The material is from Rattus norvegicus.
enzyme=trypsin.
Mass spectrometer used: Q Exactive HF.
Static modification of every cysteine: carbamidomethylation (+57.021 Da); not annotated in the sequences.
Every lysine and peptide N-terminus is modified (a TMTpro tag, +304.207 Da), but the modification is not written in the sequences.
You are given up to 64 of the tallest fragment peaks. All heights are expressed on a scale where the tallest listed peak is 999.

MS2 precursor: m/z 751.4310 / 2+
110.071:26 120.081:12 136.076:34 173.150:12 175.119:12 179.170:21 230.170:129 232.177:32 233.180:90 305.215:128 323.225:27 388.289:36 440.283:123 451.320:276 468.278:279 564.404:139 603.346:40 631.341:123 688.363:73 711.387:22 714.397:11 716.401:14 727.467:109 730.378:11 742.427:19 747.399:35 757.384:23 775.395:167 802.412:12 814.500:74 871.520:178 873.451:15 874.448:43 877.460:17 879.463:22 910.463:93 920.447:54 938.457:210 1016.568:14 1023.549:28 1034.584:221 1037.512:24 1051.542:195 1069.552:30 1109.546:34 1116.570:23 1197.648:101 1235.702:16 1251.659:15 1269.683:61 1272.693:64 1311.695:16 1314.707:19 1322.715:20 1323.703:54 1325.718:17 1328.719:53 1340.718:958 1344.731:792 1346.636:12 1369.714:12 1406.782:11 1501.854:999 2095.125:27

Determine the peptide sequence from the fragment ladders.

Precursor: m/z 751.4310; charge: 2+; neutral mass: 1500.847 Da.

y series, C-terminal residue first, counted from water plus a proton (19.018):
y1 451.320: +432.302 = K(+304.21)
y2 564.404: +113.084 = L/I
y3 727.467: +163.063 = Y
y4 814.500: +87.033 = S
y5 871.520: +57.020 = G
y6 1034.584: +163.064 = Y
What is left from the last y ion to MH+: 467.27 = Y with the terminal +304.21

Here is the b series, read from the N-terminus and starting from a proton (1.007):
b1 468.278: +467.271 = Y with the terminal +304.21
b2 631.341: +163.063 = Y
b3 688.363: +57.022 = G
b4 775.395: +87.032 = S
b5 938.457: +163.062 = Y
b6 1051.542: +113.085 = L/I
Taking water and the last b ion from MH+ leaves 432.30 = K(+304.21)

So the match is YYGSYLK, and its mass works out to 1500.847 Da. The mass differences alone cannot distinguish L from I.

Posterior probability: 99%
Ions assigned: precursor at 1501.85, b1 at 468.28, y1 at 451.32, y6 at 1034.58, b5 at 938.46, b6 at 1051.54, y5 at 871.52, b4 at 775.40, y2 at 564.40, tag ion at 305.22, a1 at 440.28, b2 at 631.34, y3 at 727.47, a5 at 910.46, y4 at 814.50, b3 at 688.36, b5-18 at 920.45, a2 at 603.35, a4 at 747.40, immonium Y at 136.08, a6 at 1023.55, b4-18 at 757.38, precursor-18^2 at 742.43, y6-18 at 1016.57